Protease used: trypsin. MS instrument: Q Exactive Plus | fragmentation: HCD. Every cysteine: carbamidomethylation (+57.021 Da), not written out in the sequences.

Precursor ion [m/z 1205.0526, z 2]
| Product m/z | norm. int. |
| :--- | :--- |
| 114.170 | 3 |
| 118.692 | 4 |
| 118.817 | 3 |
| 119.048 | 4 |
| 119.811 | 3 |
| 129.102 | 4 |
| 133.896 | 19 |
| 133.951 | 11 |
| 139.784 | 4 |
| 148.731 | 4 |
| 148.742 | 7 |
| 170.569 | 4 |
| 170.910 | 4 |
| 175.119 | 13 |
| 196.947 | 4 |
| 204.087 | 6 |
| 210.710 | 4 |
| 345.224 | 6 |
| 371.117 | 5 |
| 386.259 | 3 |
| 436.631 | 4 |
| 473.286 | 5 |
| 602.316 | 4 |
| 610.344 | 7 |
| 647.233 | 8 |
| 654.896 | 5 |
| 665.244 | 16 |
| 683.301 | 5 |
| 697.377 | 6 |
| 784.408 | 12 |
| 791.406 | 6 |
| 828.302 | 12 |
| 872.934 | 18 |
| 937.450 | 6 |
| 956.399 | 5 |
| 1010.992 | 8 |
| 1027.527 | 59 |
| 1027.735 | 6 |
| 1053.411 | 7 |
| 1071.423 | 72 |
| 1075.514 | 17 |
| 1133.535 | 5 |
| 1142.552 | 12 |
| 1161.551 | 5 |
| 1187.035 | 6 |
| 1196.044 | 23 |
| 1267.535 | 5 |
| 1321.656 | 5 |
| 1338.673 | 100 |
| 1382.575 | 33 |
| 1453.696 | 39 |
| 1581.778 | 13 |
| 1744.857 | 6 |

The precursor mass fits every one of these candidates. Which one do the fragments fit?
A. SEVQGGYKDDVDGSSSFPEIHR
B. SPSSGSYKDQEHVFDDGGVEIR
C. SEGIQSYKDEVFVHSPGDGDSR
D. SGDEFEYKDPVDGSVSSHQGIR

Option: D; peptide: SGDEFEYKDPVDGSVSSHQGIR.

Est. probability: 0.99
Peak assignments:
  175.119 y(1)+
  345.224 y(3)+
  371.117 b(4)-H2O+
  473.286 y(4)+
  610.344 y(5)+
  647.233 b(6)-H2O+
  665.244 b(6)+
  697.377 y(6)+
  784.408 y(7)+
  791.406 y(15)++
  828.302 b(7)+
  872.934 y(16)++
  937.450 y(17)++
  956.399 b(8)+
  1010.992 y(18)++
  1027.527 y(10)+
  1053.411 b(9)-H2O+
  1071.423 b(9)+
  1075.514 y(19)++
  1142.552 y(11)+
  1161.551 y(21)++
  1196.044 parent-H2O++
  1267.535 b(11)+
  1321.656 y(13)-NH3+
  1338.673 y(13)+
  1382.575 b(12)+
  1453.696 y(14)+
  1581.778 y(15)+
  1744.857 y(16)+